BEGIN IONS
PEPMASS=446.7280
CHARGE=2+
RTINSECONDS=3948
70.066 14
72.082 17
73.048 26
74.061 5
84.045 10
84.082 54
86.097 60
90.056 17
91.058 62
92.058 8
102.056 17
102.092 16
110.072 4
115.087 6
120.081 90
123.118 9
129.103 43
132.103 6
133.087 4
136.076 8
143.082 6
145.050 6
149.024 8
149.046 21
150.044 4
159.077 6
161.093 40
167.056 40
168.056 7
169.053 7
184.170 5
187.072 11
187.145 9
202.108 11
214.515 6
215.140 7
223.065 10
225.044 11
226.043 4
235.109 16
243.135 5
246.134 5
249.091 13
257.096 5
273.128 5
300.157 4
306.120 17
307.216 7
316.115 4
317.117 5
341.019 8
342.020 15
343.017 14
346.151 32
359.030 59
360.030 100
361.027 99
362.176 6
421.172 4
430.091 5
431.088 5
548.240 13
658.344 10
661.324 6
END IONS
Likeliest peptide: TM(+15.99)IGEIAAA 90%
Modified residues: oxidation on M2
Chemical formula: C37H65N9O14S
Monoisotopic mass: 891.4372 Da
Intensity explained: 17%
Bonds covered: 6 of 8
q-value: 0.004
Source protein: Protein BTG1 (BTG1, P62324)
Location: 10-18
Order not fixed by the main ion series: T1-M2, G4-E5
Peak assignments: y1 = 90.056, y2 = 161.093, b2 = 249.091, b3 = 362.176, b5 = 548.240, b6 = 661.324, y2-H2O = 143.082, a1 = 74.061, imm(E-H2O) = 84.045, imm(L/I) = 86.097, imm(E) = 102.056

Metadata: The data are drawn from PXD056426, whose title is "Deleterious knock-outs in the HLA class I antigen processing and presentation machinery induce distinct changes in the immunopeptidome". Organism: Homo sapiens. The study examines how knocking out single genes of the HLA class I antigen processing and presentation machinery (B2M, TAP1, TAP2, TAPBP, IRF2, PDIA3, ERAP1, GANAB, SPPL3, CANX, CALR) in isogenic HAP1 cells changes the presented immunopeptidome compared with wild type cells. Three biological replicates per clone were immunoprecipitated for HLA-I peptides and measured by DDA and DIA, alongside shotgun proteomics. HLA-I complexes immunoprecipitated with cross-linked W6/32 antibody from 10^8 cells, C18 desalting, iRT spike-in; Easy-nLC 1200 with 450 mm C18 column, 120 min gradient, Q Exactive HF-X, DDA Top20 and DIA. Sample details: strain: HAP1; material: cultured cells; extract: HLA class I immunopeptides (W6/32 immunoprecipitation). No protease digestion was performed before the peptides were measured. Fragmentation mode: HCD.